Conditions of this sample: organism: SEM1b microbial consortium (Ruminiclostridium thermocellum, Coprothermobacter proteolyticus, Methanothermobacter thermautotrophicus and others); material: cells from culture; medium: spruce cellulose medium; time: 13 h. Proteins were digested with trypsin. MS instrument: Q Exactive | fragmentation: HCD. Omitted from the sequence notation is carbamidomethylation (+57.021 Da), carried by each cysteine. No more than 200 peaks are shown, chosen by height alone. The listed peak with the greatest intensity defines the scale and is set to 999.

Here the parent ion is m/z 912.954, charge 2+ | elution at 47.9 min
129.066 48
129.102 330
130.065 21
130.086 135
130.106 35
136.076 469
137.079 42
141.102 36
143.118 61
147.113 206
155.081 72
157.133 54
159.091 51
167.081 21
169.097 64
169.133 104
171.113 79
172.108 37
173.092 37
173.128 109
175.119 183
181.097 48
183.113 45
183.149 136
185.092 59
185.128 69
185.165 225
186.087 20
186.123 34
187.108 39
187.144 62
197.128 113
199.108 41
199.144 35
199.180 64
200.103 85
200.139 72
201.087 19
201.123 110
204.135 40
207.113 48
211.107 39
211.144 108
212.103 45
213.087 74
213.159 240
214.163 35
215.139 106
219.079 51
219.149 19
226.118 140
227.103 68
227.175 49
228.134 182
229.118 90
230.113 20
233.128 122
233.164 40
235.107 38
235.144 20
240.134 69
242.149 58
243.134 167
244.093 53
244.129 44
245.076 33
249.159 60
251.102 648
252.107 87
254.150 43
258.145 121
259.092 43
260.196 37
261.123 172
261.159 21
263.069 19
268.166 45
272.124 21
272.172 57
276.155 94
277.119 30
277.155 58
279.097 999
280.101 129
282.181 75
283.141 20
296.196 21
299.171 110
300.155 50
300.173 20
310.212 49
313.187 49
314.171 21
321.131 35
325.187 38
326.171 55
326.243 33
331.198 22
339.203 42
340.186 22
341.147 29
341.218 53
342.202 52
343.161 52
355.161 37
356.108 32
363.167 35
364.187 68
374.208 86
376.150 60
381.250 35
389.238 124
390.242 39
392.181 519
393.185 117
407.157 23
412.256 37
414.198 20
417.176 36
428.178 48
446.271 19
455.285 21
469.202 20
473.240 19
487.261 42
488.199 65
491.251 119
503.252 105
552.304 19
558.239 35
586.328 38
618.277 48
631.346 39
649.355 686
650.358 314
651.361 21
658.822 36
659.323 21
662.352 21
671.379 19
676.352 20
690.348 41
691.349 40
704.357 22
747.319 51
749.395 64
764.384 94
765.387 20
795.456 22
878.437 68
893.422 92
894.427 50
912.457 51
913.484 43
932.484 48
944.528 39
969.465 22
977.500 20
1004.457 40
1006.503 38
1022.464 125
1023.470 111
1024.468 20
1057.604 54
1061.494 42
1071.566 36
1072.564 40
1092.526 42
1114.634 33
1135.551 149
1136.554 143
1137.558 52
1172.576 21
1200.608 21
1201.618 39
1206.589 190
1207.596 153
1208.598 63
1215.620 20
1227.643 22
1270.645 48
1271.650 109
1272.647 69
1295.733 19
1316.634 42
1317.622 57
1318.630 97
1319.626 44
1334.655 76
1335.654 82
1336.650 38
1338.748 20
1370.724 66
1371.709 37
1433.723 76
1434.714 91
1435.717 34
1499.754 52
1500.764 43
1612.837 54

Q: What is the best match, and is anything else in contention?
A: DYIVQALEEDPYLEK
Conf.: 90%

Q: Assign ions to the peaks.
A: 279.097 is b2 | 649.355 is y5 | 251.102 is a2 | 392.181 is b3 | 136.076 is Y immonium | 129.102 is y1-H2O | 650.358 is y5 isotope | 213.159 is internal IV | 185.165 is internal IV-CO | 147.113 is y1 | 1206.589 is y10 | 228.134 is internal VQ | 261.123 is internal PY | 243.134 is internal LE | 1207.596 is y10 isotope | 1135.551 is y9 | 1136.554 is y9 isotope | 130.086 is y1-NH3 | 280.101 is b2 isotope | 1022.464 is y8 | 389.238 is y3 | 233.128 is internal PY-CO | 258.145 is y2-H2O | 491.251 is b4 | 393.185 is b3 isotope | 1023.470 is y8 isotope | 299.171 is internal VQA | 215.139 is internal LE-CO | 503.252 is internal PYLE | 764.384 is y6 | 276.155 is y2 | 893.422 is y7 | 1434.714 is y12 isotope | 252.107 is a2 isotope | 374.208 is internal PYL | 200.103 is internal QA | 1335.654 is y11 isotope | 1433.723 is y12 | 1334.655 is y11 | 213.087 is internal DP | 200.139 is internal VQ-CO | 185.128 is internal AL | 364.187 is a3 | 1208.598 is y10 2nd isotope | 376.150 is internal DPY | 249.159 is internal YI-CO | 185.092 is internal DP-CO | 277.155 is internal YI | 1317.622 is y11-NH3 | 157.133 is internal AL-CO | 341.218 is internal IVQ | 1137.558 is y9 2nd isotope | 894.427 is y7 isotope | 313.187 is internal QAL | 932.484 is b8 | 259.092 is internal EE | 137.079 is Y immonium isotope | 1316.634 is y11-H2O | 690.348 is b6 | 1004.457 is y8-H2O | 631.346 is y5-H2O | 390.242 is y3 isotope | 1336.650 is y11 2nd isotope | 412.256 is internal IVQA | 172.108 is internal QA-CO | 658.822 is y11-H2O^2 | 130.106 is y1-H2O isotope | 214.163 is internal IV isotope | 1435.717 is y12 2nd isotope | 245.076 is internal ED | 662.352 is a6 | 651.361 is y5 2nd isotope | 659.323 is y11-H2O^2 isotope | 314.171 is internal ALE | 765.387 is y6 isotope | 1024.468 is y8 2nd isotope | 300.173 is internal VQA isotope | 552.304 is y4 | 473.240 is b4-H2O

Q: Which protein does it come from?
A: CDP-Glycerol:Poly(Glycerophosphate) glycerophosphotransferase family protein (COPRO5265_1091, B5Y9F5, Coprothermobacter proteolyticus), residues 298 to 312.